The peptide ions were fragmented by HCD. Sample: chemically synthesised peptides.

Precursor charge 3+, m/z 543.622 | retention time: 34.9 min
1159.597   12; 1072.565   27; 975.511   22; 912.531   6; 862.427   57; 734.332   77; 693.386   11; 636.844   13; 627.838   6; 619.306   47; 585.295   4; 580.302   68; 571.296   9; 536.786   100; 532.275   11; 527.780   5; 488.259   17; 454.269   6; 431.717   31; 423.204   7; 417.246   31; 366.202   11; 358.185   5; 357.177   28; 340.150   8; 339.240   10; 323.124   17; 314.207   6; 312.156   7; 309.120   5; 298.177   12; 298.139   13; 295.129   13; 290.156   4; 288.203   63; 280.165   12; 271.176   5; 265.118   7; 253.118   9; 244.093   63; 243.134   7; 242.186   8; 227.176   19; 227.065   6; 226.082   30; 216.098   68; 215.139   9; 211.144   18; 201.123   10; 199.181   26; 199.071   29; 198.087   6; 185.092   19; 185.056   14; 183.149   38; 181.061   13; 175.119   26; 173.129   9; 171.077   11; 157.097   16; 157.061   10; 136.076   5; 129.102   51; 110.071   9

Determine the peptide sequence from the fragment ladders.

The precursor ion at m/z 543.622 carries charge 3+, so its neutral mass is 1627.844 Da.

Reading from the C-terminal end, the y series starts at water plus a proton (19.018):
y1 175.119: +156.101 = R
y2 288.203: +113.084 = L/I
y3 417.246: +129.043 = E
y4 532.275: +115.029 = D
y5 619.306: +87.031 = S
y6 734.332: +115.026 = D
y7 862.427: +128.095 = K
y8 975.511: +113.084 = L/I
y9 1072.565: +97.054 = P
y10 1159.597: +87.032 = S
Last y -> MH+ (whole peptide): 469.25 = a gap of unknown composition

Series: b; read from: N-terminus; start: a proton (1.007):
b2 244.093: +243.086 = a gap that may be D + Q, or E + N, or G + W (this step gives no order)
b3 357.177: +113.084 = L/I

Between the cleavages of b 357.177 and y 1159.597, by the precursor mass: 113.08 = L/I

These steps get as far as [243.086 Da]LLSPLKDSDELR, leaving the gaps open. I and L are not distinguished.

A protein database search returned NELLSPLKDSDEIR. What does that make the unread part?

NE accounts for the 243.086 gap (calc. 243.086).
Calculated mass 1627.842 Da; observed 1627.844 Da.

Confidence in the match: 99%
Explained peaks:
157.097: SP-CO internal
173.129: LS-CO internal
175.119: y1
183.149: PL-CO internal
185.092: SP internal
199.181: LL-CO internal
201.123: LS internal
211.144: PL internal
215.139: EL-CO internal
216.098: a2
226.082: b2-H2O
227.065: b2-NH3
227.176: LL internal
242.186: LK internal
243.134: EL internal
244.093: b2
271.176: y2-NH3
280.165: LSP-H2O internal
288.203: y2
298.177: LSP internal
314.207: LLS internal
339.240: PLK internal
340.150: b3-NH3
357.177: b3
417.246: y3
423.204: y7-NH3^2
431.717: y7^2
454.269: PLKD internal
488.259: y8^2
527.780: y9-H2O^2
532.275: y4
536.786: y9^2
571.296: y10-H2O^2
580.302: y10^2
619.306: y5
627.838: y11-H2O^2
636.844: y11^2
693.386: y12^2
734.332: y6
862.427: y7
975.511: y8
1072.565: y9
1159.597: y10